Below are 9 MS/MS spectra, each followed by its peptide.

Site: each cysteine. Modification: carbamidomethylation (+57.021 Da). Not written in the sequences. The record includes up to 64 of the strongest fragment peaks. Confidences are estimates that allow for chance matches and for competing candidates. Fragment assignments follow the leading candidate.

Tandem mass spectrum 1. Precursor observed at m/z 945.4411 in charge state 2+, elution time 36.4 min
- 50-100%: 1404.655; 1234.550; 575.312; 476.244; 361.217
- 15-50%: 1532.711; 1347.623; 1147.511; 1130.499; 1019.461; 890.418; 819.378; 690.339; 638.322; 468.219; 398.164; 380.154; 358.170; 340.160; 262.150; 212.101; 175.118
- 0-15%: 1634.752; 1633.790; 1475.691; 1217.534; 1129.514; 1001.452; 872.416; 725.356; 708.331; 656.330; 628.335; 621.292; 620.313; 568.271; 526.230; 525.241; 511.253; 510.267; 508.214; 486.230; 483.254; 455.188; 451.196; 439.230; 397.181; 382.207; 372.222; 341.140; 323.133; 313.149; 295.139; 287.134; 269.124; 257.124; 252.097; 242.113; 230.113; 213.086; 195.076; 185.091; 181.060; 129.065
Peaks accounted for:
mz,ion
175.118,y_1
262.150,y_2
361.217,y_3
476.244,y_4
575.312,y_5
690.339,y_6
819.378,y_7
890.418,y_8
1019.461,y_9
1147.511,y_10
1234.550,y_11
1347.623,y_12
1404.655,y_13
1475.691,y_14
1532.711,y_15
129.065,b_2
257.124,b_3
358.170,b_4
486.230,b_6
656.330,b_8
1001.452,y_9-H2O
1129.514,y_10-H2O
1130.499,y_10-NH3
1217.534,y_11-NH3
340.160,b_4-H2O
341.140,b_4-NH3
397.181,b_5-H2O
398.164,b_5-NH3
468.219,b_6-H2O
525.241,b_7-H2O
638.322,b_8-H2O
725.356,b_9-H2O
628.335,a_8
212.101,int. QT-H2O
230.113,int. QT
269.124,int. QTG-H2O
287.134,int. QTG
Rank 1: GAQTGAGLSQEAEDVDVSR
Estimated probability: 0.99
Other contenders: none found
Formula: C75H124N24O33
Calculated mass: 1888.8763 Da
Matched intensity: 81%
Neutral mass: 1888.868 Da

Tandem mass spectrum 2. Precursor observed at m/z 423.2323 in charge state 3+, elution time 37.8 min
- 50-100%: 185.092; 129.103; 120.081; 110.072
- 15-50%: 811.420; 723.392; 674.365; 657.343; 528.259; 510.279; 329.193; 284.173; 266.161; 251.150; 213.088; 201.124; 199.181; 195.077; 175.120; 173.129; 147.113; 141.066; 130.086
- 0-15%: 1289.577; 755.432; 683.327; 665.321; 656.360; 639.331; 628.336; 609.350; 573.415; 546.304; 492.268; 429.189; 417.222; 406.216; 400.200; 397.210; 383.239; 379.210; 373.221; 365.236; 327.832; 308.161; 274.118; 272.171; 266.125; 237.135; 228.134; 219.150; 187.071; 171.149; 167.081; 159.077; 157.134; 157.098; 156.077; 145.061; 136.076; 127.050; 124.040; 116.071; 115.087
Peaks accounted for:
mz,ion
147.113,y_1
284.173,y_2
383.239,y_3
546.304,y_4
674.365,y_5
811.420,y_6
406.216,y_6++
129.103,y_1-H2O
130.086,y_1-NH3
266.161,y_2-H2O
657.343,y_5-NH3
213.088,b_2-H2O
116.071,a_1
417.222,precursor-H2O+++
379.210,int. LHQ
400.200,int. YVH
429.189,int. HQY
528.259,int. HQYV
110.072,Imm-H
136.076,Imm-Y
Rank 1: [Acetyl]-TSLLHQYVHK
Estimated probability: 0.99
Other contenders: none found
Formula: C58H90N16O16
Calculated mass: 1266.6721 Da
Matched intensity: 43%
Neutral mass: 1266.675 Da

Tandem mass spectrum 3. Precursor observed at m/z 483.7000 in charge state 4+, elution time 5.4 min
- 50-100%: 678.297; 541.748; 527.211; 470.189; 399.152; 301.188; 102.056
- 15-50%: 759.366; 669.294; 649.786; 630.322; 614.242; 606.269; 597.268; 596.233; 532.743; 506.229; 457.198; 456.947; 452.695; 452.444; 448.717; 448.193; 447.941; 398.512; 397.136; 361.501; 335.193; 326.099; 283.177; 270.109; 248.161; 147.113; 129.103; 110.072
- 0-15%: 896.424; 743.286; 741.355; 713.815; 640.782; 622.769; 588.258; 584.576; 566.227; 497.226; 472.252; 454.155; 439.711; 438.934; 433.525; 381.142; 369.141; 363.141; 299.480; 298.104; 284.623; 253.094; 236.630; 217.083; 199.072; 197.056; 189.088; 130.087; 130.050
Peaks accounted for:
mz,ion
147.113,y_1
248.161,y_2
335.193,y_3
472.252,y_4
236.630,y_4++
630.322,y_6
759.366,y_7
896.424,y_8
448.717,y_8++
299.480,y_8+++
506.229,y_9++
541.748,y_10++
361.501,y_10+++
606.269,y_11++
649.786,y_12++
433.525,y_12+++
678.297,y_13++
713.815,y_14++
129.103,y_1-H2O
130.087,y_1-NH3
741.355,y_7-H2O
439.711,y_8-H2O++
497.226,y_9-H2O++
532.743,y_10-H2O++
597.268,y_11-H2O++
640.782,y_12-H2O++
669.294,y_13-H2O++
189.088,int. ST
199.072,int. SE-H2O
217.083,int. SE
253.094,int. DH
102.056,Imm-E
110.072,Imm-H
Rank 1: [Carbamyl]-M[Oxidation]ADEAGSEADHEGTHSTK
Estimated probability: 0.99
Other contenders: none found
Formula: C74H114N24O35S
Calculated mass: 1930.7599 Da
Matched intensity: 52%
Neutral mass: 1930.771 Da

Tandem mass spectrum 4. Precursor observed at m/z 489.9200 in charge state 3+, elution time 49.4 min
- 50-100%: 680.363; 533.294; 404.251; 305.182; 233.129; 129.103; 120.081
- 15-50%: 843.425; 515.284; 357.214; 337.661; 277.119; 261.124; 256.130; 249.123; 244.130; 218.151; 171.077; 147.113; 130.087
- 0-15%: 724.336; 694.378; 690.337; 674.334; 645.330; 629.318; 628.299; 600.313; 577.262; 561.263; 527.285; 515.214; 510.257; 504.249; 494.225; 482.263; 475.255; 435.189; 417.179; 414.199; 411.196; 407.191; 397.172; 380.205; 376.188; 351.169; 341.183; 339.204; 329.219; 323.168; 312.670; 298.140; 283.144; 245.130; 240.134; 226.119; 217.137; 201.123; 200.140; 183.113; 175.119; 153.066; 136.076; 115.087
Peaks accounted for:
mz,ion
147.113,y_1
218.151,y_2
305.182,y_3
404.251,y_4
533.294,y_5
680.363,y_6
843.425,y_7
527.285,y_9++
129.103,y_1-H2O
130.087,y_1-NH3
200.140,y_2-H2O
201.123,y_2-NH3
515.284,y_5-H2O
397.172,b_3-H2O
510.257,b_4-H2O
233.129,int. PY-CO
244.130,int. KD
249.123,int. FE-CO
261.124,int. PY
277.119,int. FE
357.214,int. KDI
376.188,int. FEV
120.081,Imm-F
136.076,Imm-Y
Rank 1: [Acetyl]-EKDIPYFEVSAK
Estimated probability: 0.90
Other contenders: none found
Formula: C68H102N14O22
Calculated mass: 1466.7293 Da
Matched intensity: 64%
Neutral mass: 1466.738 Da

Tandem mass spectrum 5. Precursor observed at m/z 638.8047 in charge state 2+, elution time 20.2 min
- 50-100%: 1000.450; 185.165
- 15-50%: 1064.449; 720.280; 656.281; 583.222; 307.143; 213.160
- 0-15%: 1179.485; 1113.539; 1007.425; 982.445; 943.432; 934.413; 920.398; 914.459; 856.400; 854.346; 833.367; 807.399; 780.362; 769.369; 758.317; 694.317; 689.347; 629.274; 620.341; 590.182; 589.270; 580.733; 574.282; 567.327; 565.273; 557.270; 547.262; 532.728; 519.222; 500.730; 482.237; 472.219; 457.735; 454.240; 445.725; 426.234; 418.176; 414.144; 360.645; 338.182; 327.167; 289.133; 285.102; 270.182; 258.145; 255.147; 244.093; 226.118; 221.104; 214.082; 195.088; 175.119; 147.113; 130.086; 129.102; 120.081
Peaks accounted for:
mz,ion
147.113,y_1
307.143,y_2
583.222,y_4
720.280,y_5
360.645,y_5++
833.367,y_6
920.398,y_7
1007.425,y_8
1064.449,y_9
532.728,y_9++
589.270,y_10++
213.160,b_2
270.182,b_3
129.102,y_1-H2O
130.086,y_1-NH3
289.133,y_2-H2O
418.176,y_3-H2O
519.222,y_4-CH4SO
656.281,y_5-CH4SO
769.369,y_6-CH4SO
856.400,y_7-CH4SO
943.432,y_8-CH4SO
1000.450,y_9-CH4SO
500.730,y_9-CH4SO++
1113.539,y_10-CH4SO
557.270,y_10-CH4SO++
426.234,b_5-H2O
185.165,a_2
258.145,int. LGS
285.102,int. HM[Oxidation]
338.182,int. SIH
414.144,int. HM[Oxidation]E
Rank 1: VLGSSIHM[Oxidation]ECK
Estimated probability: 0.99
Other contenders: none found
Formula: C52H89N15O18S2
Calculated mass: 1275.5951 Da
Matched intensity: 74%
Neutral mass: 1275.595 Da

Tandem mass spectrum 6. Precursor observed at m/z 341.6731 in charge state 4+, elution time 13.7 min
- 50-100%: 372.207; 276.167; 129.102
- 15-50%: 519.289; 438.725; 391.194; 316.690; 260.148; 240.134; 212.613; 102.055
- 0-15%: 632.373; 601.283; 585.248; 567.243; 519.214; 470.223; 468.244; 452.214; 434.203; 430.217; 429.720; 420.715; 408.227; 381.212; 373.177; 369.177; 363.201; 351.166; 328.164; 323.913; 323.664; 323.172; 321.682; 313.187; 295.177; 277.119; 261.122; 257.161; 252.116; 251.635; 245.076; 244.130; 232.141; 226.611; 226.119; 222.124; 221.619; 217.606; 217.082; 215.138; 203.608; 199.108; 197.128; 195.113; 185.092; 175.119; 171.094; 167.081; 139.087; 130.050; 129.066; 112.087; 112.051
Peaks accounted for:
mz,ion
175.119,y_1
276.167,y_2
391.194,y_3
519.289,y_4
260.148,y_4++
632.373,y_5
316.690,y_5++
381.212,y_6++
438.725,y_7++
251.635,y_4-NH3++
372.207,y_6-H2O++
429.720,y_7-H2O++
240.134,b_2-H2O
369.177,b_3-H2O
185.092,b_3-H2O++
470.223,b_4-H2O
585.248,b_5-H2O
102.055,a_1
217.082,int. TD
244.130,int. KD
245.076,int. DE
112.087,Imm-R-NH3
Rank 1: EKQ[Deamidated]TDEIKDTR
Estimated probability: 0.99
Other contenders: none found
Formula: C55H94N16O24
Calculated mass: 1362.6627 Da
Matched intensity: 58%
Neutral mass: 1362.663 Da

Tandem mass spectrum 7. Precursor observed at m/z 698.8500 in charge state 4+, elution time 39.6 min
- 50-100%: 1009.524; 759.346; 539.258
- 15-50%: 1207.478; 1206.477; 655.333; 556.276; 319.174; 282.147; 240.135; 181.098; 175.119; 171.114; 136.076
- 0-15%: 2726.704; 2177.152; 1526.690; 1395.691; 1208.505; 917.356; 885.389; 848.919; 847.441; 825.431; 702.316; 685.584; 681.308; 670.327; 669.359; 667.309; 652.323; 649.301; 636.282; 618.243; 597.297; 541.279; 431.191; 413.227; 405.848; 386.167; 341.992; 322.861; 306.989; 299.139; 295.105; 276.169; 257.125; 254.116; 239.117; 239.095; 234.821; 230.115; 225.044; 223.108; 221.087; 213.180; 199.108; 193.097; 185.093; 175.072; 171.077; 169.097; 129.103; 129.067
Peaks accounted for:
mz,ion
175.119,y_1
276.169,y_2
413.227,y_3
541.279,y_4
181.098,y_4+++
655.333,y_5
825.431,y_7
1009.524,y_9
175.072,b_2
431.191,b_4
670.327,b_7
597.297,y_11-NH3++
230.115,int. AAS
240.135,int. PAA
299.139,int. SNP
386.167,int. PSSN
556.276,int. PAASTQ
Rank 1: SSQQPAASTQLPTTPSSNPSGLNQHTR
Estimated probability: 0.90
Other contenders: none found
Formula: C114H186N38O44
Calculated mass: 2791.3485 Da
Matched intensity: 35%
Neutral mass: 2791.371 Da

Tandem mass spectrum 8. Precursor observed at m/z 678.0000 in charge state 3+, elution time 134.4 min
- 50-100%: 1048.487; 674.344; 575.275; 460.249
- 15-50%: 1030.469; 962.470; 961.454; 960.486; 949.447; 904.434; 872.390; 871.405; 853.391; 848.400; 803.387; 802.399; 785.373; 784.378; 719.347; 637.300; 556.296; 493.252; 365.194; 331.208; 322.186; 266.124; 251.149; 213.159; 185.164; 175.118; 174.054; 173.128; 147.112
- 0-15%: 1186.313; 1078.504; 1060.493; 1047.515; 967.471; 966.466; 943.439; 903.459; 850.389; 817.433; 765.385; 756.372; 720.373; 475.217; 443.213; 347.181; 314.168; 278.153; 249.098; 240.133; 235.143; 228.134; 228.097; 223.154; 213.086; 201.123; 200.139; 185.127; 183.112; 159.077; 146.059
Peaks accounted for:
mz,ion
175.118,y_1
331.208,y_3
460.249,y_4
575.275,y_5
674.344,y_6
803.387,y_7
904.434,y_8
961.454,y_9
1048.487,y_10
228.134,b_2
365.194,b_3
493.252,b_4
637.300,b_6
784.378,b_7
871.405,b_8
785.373,y_7-H2O
943.439,y_9-H2O
1030.469,y_10-H2O
347.181,b_3-H2O
853.391,b_8-H2O
200.139,a_2
756.372,a_7
159.077,int. GT
173.128,int. SL-CO
183.112,int. SL-H2O
201.123,int. SL
223.154,int. LH-CO
251.149,int. LH
266.124,int. HQ
Rank 1: NLHQSGFSLSGTQ[Deamidated]VDEGVR
Estimated probability: 0.85
Other contenders: NLHQSGFSLSGTQVDEGVR selected as M+1 (prob. 0.05)
Formula: C85H134N26O32
Calculated mass: 2030.9657 Da
Matched intensity: 64%
Neutral mass: 2030.978 Da

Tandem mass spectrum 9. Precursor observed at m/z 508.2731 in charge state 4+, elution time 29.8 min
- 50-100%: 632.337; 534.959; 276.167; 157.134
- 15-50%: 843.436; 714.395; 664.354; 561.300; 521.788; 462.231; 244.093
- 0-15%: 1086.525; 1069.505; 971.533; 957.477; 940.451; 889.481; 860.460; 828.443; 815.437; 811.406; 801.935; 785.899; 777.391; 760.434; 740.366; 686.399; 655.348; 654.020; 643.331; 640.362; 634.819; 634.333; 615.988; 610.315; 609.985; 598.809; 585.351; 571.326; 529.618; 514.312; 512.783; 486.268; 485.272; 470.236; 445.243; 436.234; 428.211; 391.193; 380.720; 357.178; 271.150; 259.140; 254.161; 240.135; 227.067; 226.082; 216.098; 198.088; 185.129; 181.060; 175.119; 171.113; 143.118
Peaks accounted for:
mz,ion
175.119,y_1
276.167,y_2
391.193,y_3
462.231,y_4
561.300,y_5
632.337,y_6
760.434,y_7
380.720,y_7++
889.481,y_8
445.243,y_8++
801.935,y_14++
534.959,y_14+++
615.988,y_16+++
185.129,b_2
428.211,b_4
259.140,y_2-NH3
436.234,y_8-H2O++
157.134,a_2
143.118,int. AV-CO
171.113,int. AV
216.098,int. QD-CO
244.093,int. QD
254.161,int. PR
357.178,int. IQD
514.312,int. PRLF
585.351,int. PRLFA
714.395,int. PRLFAE
Rank 1: AIQDPRLFAEEKAVADTR
Estimated probability: 0.99
Other contenders: none found
Formula: C88H144N26O29
Calculated mass: 2029.0593 Da
Matched intensity: 68%
Neutral mass: 2029.063 Da

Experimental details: The sample was sourced from Homo sapiens. Digestion of the proteins employed trypsin. How were the ions fragmented? By HCD.